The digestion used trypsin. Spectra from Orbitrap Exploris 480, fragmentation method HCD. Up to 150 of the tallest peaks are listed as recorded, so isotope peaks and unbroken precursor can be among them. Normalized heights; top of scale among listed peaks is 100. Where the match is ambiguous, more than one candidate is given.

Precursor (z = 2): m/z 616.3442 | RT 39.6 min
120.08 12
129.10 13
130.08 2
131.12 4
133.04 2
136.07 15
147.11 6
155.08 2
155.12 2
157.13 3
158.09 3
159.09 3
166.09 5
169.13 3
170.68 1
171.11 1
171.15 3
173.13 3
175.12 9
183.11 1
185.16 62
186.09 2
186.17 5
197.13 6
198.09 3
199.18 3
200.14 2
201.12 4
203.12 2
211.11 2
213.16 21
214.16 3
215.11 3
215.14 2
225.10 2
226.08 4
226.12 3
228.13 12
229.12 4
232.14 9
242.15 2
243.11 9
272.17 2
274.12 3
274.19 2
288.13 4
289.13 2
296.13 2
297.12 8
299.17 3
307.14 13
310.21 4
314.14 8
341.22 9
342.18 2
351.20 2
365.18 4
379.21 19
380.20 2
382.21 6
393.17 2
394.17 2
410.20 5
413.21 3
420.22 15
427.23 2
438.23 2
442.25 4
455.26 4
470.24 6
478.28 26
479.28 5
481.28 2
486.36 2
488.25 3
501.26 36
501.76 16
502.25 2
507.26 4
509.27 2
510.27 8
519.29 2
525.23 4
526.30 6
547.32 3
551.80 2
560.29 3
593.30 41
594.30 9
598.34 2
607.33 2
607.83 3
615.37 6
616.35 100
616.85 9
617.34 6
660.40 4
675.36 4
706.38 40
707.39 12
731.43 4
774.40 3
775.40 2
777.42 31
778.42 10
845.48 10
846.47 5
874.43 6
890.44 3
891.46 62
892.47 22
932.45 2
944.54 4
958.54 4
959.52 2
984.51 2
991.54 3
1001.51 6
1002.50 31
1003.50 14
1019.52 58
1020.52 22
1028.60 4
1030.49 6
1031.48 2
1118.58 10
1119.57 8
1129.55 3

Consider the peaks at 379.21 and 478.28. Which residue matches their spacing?
Difference 99.07, in line with valine (V) (residue mass 99.07).

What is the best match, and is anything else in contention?
  IVQNALDVFGR, probability 0.99

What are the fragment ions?
175.12 is y1+, 232.14 is y2+, 379.21 is y3+, 478.28 is y4+, 593.30 is y5+, 706.38 is y6+, 777.42 is y7+, 891.46 is y8+, 1019.52 is y9+, 510.27 is y9++, 1118.58 is y10+, 213.16 is b2+, 341.22 is b3+, 455.26 is b4+, 526.30 is b5+, 158.09 is y1-NH3+, 215.11 is y2-NH3+, 874.43 is y8-NH3+, 1001.51 is y9-H2O+, 1002.50 is y9-NH3+, 501.26 is y9-H2O++, 438.23 is b4-NH3+, 509.27 is b5-NH3+, 185.16 is a2+, 607.33 is parent-H2O++, 607.83 is parent-NH3++, 186.09 is internal NA, 200.14 is internal VQ-CO, 201.12 is internal LD-CO, 228.13 is internal VQ, 229.12 is internal LD, 243.11 is internal QN, 299.17 is internal NAL, 314.14 is internal QNA, 342.18 is internal VQN, 413.21 is internal VQNA, 427.23 is internal QNAL, 120.08 is Imm-F, 186.17 is a2+ isotope, 214.16 is b2+ isotope, 479.28 is y4+ isotope, 501.76 is y9-H2O++ isotope, 502.25 is y9-H2O++ 2nd isotope, 594.30 is y5+ isotope, 707.39 is y6+ isotope, 778.42 is y7+ isotope, 892.47 is y8+ isotope, 1003.50 is y9-NH3+ isotope, 1020.52 is y9+ isotope, 1119.57 is y10+ isotope

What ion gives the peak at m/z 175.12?
m/z 175.12 corresponds to y1+, i.e. the last residue (R), charge 1+.

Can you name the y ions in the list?
y1, y2, y3, y4, y5, y6, y7, y8, y9 and y10.